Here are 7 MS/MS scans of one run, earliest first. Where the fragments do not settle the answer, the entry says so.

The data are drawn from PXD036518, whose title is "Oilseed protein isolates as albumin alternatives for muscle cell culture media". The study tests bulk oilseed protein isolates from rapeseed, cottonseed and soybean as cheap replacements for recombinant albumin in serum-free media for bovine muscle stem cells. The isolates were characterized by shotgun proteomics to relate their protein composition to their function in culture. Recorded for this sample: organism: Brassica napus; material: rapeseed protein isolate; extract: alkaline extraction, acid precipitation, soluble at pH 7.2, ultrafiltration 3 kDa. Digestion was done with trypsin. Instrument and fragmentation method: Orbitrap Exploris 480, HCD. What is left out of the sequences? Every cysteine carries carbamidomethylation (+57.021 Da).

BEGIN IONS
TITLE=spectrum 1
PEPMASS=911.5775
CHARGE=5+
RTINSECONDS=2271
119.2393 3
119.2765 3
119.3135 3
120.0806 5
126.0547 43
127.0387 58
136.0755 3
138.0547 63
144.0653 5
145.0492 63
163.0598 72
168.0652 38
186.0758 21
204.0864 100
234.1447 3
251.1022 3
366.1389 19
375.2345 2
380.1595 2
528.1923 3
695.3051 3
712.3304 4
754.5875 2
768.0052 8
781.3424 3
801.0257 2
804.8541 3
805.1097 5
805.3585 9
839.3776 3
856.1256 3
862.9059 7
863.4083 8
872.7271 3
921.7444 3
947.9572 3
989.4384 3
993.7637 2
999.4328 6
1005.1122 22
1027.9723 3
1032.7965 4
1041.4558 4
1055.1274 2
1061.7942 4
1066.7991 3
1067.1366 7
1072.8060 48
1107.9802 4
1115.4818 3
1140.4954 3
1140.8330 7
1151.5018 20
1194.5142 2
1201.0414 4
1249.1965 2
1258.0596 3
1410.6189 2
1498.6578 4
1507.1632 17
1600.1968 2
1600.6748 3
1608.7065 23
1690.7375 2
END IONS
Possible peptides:
#1 YSFTN(HexNAc2Hex7)VSCCGIGSHNAFGCGRPNVHSK: 90%
Formula: C184H285N43O85S3
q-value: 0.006
Residues the ladder does not order: Y1-S2, G10-I11, G12-H25, S26-K27
Labelled peaks: [(120.0806, "Imm-F"), (136.0755, "Imm-Y"), (138.0547, "ox HexNAc fragment"), (144.0653, "ox HexNAc fragment"), (168.0652, "ox HexNAc-2H2O"), (186.0758, "ox HexNAc-H2O"), (204.0864, "ox HexNAc"), (234.1447, "y2"), (251.1022, "b2"), (366.1389, "ox HexHexNAc"), (380.1595, "b3-H2O"), (528.1923, "ox Hex2HexNAc"), (695.3051, "b6-NH3"), (712.3304, "b6"), (768.0052, "y21^3"), (801.0257, "y22^3"), (804.8541, "Y1^4"), (805.1097, "Y1^4 isotope"), (805.3585, "Y1^4 2nd isotope"), (862.9059, "y16^2"), (863.4083, "y16^2 isotope"), (872.7271, "y24^3"), (921.7444, "y25^3"), (947.9572, "y18^2"), (1005.1122, "Y0^3"), (1027.9723, "y19^2"), (1072.8060, "Y1^3"), (1107.9802, "y20^2"), (1140.4954, "Y2^3"), (1140.8330, "Y2^3 isotope"), (1151.5018, "y21^2"), (1194.5142, "Y3^3"), (1201.0414, "y22^2"), (1258.0596, "y23^2"), (1507.1632, "Y0^2"), (1608.7065, "Y1^2")]

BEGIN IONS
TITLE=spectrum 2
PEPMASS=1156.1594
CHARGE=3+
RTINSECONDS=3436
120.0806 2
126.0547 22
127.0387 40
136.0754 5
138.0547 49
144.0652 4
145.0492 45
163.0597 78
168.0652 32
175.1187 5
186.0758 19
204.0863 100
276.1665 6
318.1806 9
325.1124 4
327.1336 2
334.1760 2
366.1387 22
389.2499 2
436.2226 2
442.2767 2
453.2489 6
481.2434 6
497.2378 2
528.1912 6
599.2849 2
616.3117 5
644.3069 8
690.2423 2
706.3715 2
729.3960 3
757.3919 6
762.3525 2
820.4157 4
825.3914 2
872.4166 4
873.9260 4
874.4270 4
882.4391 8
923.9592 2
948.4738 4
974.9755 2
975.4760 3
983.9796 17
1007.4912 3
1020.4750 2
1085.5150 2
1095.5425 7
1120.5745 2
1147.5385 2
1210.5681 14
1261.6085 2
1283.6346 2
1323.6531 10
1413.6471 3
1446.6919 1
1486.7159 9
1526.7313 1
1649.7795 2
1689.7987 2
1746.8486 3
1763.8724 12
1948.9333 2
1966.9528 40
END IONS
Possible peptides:
#1 FGLYYIDFQNN(HexNAc2Hex8)LTR: 90%
Formula: C147H224N22O73
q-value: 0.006
Residues the ladder does not order: F1-L3, F8-Q9
Labelled peaks: [(120.0806, "Imm-F"), (136.0754, "Imm-Y"), (138.0547, "ox HexNAc fragment"), (144.0652, "ox HexNAc fragment"), (168.0652, "ox HexNAc-2H2O"), (175.1187, "y1"), (186.0758, "ox HexNAc-H2O"), (204.0863, "ox HexNAc"), (276.1665, "y2"), (318.1806, "b3"), (327.1336, "int YY"), (334.1760, "int GLY"), (366.1387, "ox HexHexNAc"), (389.2499, "y3"), (453.2489, "a4"), (481.2434, "b4"), (497.2378, "int GLYY"), (528.1912, "ox Hex2HexNAc"), (616.3117, "a5"), (644.3069, "b5"), (729.3960, "a6"), (757.3919, "b6"), (872.4166, "b7"), (882.4391, "Y0^2"), (983.9796, "Y1^2"), (1007.4912, "y8"), (1085.5150, "Y2^2"), (1120.5745, "y9"), (1147.5385, "b9"), (1283.6346, "y10"), (1446.6919, "y11"), (1763.8724, "Y0"), (1966.9528, "Y1")]

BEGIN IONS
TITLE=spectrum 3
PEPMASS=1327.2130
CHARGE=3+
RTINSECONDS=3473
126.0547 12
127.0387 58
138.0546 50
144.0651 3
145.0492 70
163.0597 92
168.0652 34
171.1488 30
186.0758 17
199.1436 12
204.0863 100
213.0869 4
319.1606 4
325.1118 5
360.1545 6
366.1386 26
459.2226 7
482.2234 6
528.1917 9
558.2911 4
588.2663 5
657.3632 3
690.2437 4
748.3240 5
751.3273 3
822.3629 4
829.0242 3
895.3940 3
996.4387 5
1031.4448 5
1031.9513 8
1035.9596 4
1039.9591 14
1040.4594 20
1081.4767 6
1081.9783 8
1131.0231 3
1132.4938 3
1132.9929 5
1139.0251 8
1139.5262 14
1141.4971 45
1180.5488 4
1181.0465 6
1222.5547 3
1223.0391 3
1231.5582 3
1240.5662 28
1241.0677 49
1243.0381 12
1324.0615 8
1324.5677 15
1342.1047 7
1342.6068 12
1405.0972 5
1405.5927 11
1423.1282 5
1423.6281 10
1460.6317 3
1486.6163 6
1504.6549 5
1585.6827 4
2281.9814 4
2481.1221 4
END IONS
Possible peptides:
#1 VVPDFVEYAN(HexNAc2Hex8)FTFHEYGDK: 90%
Formula: C172H251N25O82
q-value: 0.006
Residues the ladder does not order: P3-F5, E7-F11, H14-E15, G17-K19
Labelled peaks: [(138.0546, "ox HexNAc fragment"), (144.0651, "ox HexNAc fragment"), (168.0652, "ox HexNAc-2H2O"), (171.1488, "a2"), (186.0758, "ox HexNAc-H2O"), (199.1436, "b2"), (204.0863, "ox HexNAc"), (213.0869, "int PD"), (319.1606, "y3"), (360.1545, "int PDF"), (366.1386, "ox HexHexNAc"), (459.2226, "int VPDF"), (482.2234, "y4"), (528.1917, "ox Hex2HexNAc"), (558.2911, "b5"), (588.2663, "int PDFVE"), (657.3632, "b6"), (748.3240, "y6"), (751.3273, "int PDFVEY"), (895.3940, "y7"), (996.4387, "y8"), (1031.4448, "y17-NH3^2"), (1031.9513, "y17-NH3^2 isotope"), (1039.9591, "y17^2"), (1040.4594, "y17^2 isotope"), (1139.0251, "Y0^2"), (1139.5262, "Y0^2 isotope"), (1240.5662, "Y1^2"), (1241.0677, "Y1^2 isotope"), (1342.1047, "Y2^2"), (1342.6068, "Y2^2 isotope"), (1423.1282, "Y3^2"), (1423.6281, "Y3^2 isotope")]

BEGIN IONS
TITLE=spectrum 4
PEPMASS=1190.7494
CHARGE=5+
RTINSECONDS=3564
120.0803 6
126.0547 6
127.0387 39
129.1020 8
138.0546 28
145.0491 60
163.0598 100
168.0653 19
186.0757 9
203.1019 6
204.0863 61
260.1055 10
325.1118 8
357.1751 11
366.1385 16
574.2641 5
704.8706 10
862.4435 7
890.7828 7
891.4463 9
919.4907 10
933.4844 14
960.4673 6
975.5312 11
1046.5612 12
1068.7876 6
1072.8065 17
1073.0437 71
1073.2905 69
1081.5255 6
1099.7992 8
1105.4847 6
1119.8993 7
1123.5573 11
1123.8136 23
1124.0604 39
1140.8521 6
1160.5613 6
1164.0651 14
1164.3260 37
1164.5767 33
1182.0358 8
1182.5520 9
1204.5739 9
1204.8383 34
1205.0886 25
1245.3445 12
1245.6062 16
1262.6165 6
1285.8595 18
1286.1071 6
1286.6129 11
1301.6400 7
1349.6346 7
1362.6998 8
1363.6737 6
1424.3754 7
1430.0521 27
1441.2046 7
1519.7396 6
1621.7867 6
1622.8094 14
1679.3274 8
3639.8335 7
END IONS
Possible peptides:
#1 VCKGEVFILPAGHPFAILSQDENFVAVGFGIHASN(HexNAc2Hex9)STR: 90%
Formula: C255H398N52O108S
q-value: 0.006
Residues the ladder does not order: V1-C2, K3-E5, V6-I8, P10-H13, P14-A16, S19-F24, V25-R38
Labelled peaks: [(120.0803, "Imm-F"), (138.0546, "ox HexNAc fragment"), (168.0653, "ox HexNAc-2H2O"), (186.0757, "ox HexNAc-H2O"), (204.0863, "ox HexNAc"), (260.1055, "b2"), (366.1385, "ox HexHexNAc"), (574.2641, "b5"), (704.8706, "b13^2"), (862.4435, "b16^2"), (890.7828, "b24^3"), (933.4844, "b8"), (975.5312, "b18^2"), (1046.5612, "b9"), (1123.5573, "Y2^4"), (1123.8136, "Y2^4 isotope"), (1124.0604, "Y2^4 2nd isotope"), (1164.0651, "Y3^4"), (1164.3260, "Y3^4 isotope"), (1164.5767, "Y3^4 2nd isotope"), (1204.5739, "Y4^4"), (1430.0521, "Y1^3")]

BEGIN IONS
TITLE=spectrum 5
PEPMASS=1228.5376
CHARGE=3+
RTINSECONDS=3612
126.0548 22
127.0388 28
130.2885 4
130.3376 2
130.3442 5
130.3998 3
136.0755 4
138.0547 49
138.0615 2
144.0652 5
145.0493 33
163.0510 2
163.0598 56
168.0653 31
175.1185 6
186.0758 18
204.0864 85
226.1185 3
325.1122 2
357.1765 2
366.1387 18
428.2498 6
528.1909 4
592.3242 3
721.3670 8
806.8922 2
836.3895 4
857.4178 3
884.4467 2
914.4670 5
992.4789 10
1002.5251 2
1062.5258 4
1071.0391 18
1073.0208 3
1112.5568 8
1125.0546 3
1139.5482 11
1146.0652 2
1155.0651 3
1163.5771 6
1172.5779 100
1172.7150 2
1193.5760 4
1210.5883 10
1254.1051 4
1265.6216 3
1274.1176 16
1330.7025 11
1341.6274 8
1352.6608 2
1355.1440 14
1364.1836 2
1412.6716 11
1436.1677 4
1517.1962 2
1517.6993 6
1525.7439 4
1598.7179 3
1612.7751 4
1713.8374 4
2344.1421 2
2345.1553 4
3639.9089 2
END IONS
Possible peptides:
#1 SLNLTSLAMAFGVDEGTMKR carrying about 1541 Da of N-glycan of unsettled composition, taking the precursor as the M+2 isotope peak: 90%
Labelled peaks: [(138.0547, "ox HexNAc fragment"), (144.0652, "ox HexNAc fragment"), (168.0653, "ox HexNAc-2H2O"), (175.1185, "y1"), (186.0758, "ox HexNAc-H2O"), (204.0864, "ox HexNAc"), (366.1387, "ox HexHexNAc"), (428.2498, "b4"), (528.1909, "ox Hex2HexNAc"), (592.3242, "y5"), (721.3670, "y6"), (806.8922, "y15^2"), (836.3895, "y7"), (857.4178, "y16^2"), (914.4670, "b9-NH3"), (992.4789, "y9"), (1002.5251, "b10"), (1071.0391, "Y0^2"), (1139.5482, "y10"), (1172.5779, "Y1^2"), (1210.5883, "y11"), (1274.1176, "Y2^2"), (1341.6274, "y12"), (1355.1440, "Y3^2"), (1412.6716, "y13"), (1436.1677, "Y4^2"), (1517.1962, "Y5^2"), (1517.6993, "Y5^2 isotope"), (1525.7439, "y14"), (1612.7751, "y15"), (1713.8374, "y16"), (2344.1421, "Y1"), (2345.1553, "Y1 isotope")]

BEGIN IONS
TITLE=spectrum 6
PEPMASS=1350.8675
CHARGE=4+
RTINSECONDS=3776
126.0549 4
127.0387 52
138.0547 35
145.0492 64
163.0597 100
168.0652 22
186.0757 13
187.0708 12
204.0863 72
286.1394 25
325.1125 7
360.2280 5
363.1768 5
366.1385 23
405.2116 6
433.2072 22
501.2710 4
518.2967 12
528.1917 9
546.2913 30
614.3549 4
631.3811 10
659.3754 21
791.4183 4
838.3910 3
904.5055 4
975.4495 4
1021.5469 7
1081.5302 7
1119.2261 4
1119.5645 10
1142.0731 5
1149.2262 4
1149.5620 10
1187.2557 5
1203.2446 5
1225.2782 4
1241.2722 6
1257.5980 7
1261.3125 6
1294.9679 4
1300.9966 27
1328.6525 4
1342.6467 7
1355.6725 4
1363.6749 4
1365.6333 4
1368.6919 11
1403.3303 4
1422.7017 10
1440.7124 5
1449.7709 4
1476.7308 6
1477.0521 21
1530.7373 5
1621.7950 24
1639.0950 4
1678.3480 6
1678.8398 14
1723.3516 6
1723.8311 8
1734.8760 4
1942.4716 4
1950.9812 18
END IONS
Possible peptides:
#1 GEVFILPAGHPFAILSQDENFVAVGFGIHASN(HexNAc2Hex8)STR: 90%
Formula: C233H359N47O99
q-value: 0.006
Residues the ladder does not order: G1-E2, P7-H10, P11-F21, V22-R35
Labelled peaks: [(138.0547, "ox HexNAc fragment"), (168.0652, "ox HexNAc-2H2O"), (186.0757, "ox HexNAc-H2O"), (187.0708, "b2"), (204.0863, "ox HexNAc"), (286.1394, "b3"), (360.2280, "int VFI"), (363.1768, "int PAGH"), (366.1385, "ox HexHexNAc"), (405.2116, "a4"), (433.2072, "b4"), (518.2967, "a5"), (528.1917, "ox Hex2HexNAc"), (546.2913, "b5"), (631.3811, "a6"), (659.3754, "b6"), (1021.5469, "b10"), (1142.0731, "b21^2"), (1300.9966, "Y1^3"), (1368.6919, "Y2^3"), (1422.7017, "Y3^3"), (1530.7373, "Y5^3"), (1950.9812, "Y1^2")]

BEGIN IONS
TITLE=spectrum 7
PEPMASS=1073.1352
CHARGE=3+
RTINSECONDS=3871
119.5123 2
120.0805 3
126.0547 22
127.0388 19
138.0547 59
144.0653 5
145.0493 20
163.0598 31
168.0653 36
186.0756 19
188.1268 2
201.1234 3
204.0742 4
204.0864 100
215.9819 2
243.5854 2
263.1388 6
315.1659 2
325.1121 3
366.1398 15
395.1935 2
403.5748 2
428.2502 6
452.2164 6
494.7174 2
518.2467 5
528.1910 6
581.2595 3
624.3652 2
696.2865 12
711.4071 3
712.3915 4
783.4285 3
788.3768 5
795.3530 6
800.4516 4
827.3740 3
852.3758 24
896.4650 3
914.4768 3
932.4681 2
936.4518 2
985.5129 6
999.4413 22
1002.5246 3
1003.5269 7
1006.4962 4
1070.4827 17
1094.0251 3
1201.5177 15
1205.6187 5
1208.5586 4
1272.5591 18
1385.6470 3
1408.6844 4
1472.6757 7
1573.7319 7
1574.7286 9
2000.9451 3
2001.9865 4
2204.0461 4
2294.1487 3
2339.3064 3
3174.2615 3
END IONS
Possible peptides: no confident match